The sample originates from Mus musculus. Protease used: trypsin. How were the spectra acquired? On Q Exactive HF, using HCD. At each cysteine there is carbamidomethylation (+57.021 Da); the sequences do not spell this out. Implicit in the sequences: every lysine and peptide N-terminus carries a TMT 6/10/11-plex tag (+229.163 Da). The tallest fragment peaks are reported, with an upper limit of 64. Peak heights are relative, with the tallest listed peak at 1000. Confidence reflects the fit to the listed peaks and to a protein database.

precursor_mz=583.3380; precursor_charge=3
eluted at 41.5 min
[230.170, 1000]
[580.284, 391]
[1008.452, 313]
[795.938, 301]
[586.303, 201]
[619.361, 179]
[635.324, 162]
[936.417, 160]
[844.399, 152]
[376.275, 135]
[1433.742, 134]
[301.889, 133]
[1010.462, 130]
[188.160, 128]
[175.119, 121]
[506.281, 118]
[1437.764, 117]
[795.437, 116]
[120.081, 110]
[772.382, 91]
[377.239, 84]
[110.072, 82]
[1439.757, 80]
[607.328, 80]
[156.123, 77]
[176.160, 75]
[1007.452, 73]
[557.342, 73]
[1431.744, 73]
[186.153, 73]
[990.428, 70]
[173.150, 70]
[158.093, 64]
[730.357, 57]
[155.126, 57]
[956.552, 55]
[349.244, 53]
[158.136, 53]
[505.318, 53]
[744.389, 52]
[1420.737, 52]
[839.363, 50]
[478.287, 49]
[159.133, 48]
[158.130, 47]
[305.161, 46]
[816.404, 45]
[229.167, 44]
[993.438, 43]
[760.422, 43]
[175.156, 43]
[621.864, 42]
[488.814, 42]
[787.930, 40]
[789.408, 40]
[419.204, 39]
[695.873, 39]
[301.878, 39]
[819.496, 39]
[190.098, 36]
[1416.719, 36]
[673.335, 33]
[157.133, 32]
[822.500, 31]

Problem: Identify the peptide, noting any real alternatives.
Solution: FEEHKNEK (very strong, 99%)

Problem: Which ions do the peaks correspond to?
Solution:
* 376.275 = y1
* 505.318 = y2
* 619.361 = y3
* 488.814 = y4²⁺
* 557.342 = y5²⁺
* 621.864 = y6²⁺
* 377.239 = b1
* 506.281 = b2
* 635.324 = b3
* 772.382 = b4
* 349.244 = a1
* 478.287 = a2
* 607.328 = a3
* 744.389 = a4
* 110.072 = H immonium
* 120.081 = F immonium
* 230.170 = tag ion

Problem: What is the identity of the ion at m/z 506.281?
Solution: It is b2 at m/z 506.281: the first 2 residues (FE), charge 1+.

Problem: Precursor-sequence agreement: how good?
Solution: +2.8 ppm, based on a calculated m/z of 583.3364.